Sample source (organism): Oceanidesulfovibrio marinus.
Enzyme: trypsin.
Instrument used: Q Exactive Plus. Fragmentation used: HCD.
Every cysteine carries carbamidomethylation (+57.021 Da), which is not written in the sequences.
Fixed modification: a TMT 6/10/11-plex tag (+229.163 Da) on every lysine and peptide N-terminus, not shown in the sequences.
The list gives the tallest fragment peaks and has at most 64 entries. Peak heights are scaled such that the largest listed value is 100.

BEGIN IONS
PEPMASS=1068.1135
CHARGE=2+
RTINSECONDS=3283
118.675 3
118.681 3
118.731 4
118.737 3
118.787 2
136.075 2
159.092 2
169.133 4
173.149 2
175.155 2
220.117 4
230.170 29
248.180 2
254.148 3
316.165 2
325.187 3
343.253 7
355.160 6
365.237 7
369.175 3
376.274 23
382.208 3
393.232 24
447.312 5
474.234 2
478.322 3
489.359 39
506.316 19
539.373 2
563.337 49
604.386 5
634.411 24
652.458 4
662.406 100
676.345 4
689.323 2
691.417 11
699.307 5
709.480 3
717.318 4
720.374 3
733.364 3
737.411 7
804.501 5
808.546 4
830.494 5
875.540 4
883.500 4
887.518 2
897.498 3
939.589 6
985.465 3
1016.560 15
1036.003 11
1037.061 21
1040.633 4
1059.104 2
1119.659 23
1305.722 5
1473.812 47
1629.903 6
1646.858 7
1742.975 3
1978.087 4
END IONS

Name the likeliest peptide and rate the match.
YLGVPAGEPFALSDIK, probability 0.99

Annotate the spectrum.
- 136.075: imm. Y
- 230.170: cleaved tag
- 254.148: internal GVP
- 316.165: internal PFA
- 325.187: internal GVPA
- 355.160: internal PAGE
- 365.237: a1
- 376.274: y1
- 393.232: b1
- 478.322: a2
- 489.359: y2
- 506.316: b2
- 563.337: b3
- 604.386: y3
- 634.411: a4
- 662.406: b4
- 691.417: y4
- 737.411: y12 2+
- 804.501: y5
- 830.494: b6
- 875.540: y6
- 887.518: b7
- 1016.560: b8
- 1059.104: precursor-H2O 2+
- 1119.659: y8
- 1305.722: y10
- 1473.812: y12
- 1629.903: y14
- 1646.858: b14
- 1742.975: y15

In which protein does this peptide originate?
TlpA family protein disulfide reductase (DQK91_14320, A0A6P1ZEX2), residues 61 to 76.

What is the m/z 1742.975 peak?
The ion observed at m/z 1742.975 is y15. It represents the last 15 residues (LGVPAGEPFALSDIK), charge 1+.

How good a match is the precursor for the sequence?
Against the calculated m/z of 1068.1113, the error is +2.1 ppm.